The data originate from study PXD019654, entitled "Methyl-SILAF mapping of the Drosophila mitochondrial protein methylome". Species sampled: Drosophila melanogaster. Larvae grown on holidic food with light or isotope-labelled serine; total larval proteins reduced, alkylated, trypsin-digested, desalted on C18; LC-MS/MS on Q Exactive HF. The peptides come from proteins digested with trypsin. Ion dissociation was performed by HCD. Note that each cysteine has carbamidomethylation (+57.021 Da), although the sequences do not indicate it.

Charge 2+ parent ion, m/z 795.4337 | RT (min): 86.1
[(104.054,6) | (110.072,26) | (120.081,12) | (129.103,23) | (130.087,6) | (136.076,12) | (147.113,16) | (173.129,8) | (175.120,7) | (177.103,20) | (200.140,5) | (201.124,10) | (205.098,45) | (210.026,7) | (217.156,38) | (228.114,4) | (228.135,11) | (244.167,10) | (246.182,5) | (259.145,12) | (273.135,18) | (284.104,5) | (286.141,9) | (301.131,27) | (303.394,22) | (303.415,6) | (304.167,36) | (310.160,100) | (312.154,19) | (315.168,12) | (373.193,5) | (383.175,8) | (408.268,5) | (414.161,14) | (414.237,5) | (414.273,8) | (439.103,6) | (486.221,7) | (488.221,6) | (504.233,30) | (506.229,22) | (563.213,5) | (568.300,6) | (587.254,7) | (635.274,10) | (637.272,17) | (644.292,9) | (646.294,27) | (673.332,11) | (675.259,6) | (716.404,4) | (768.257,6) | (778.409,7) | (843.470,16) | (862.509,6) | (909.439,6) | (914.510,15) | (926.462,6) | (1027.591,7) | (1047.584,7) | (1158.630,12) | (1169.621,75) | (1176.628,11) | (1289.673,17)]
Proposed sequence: SLNVEANPKDLYVK, probability 90%
PTMs: none; Formula: C71H116N18O23; Monoisotopic mass: 1588.8461 Da; Share of listed intensity explained: 14%; Cleavages seen: 7 of 13; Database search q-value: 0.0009; Measured neutral mass: 1588.853 Da; Termini: one end was not made by the enzyme
Annotated peaks: 129.103: y(1)-H2O, 130.087: y(1)-NH3, 136.076: imm Y, 147.113: y(1), 173.129: a(2), 201.124: b(2), 246.182: y(2), 315.168: b(3), 414.237: b(4), 862.509: y(7), 1047.584: y(9), 1158.630: y(10)-H2O, 1176.628: y(10)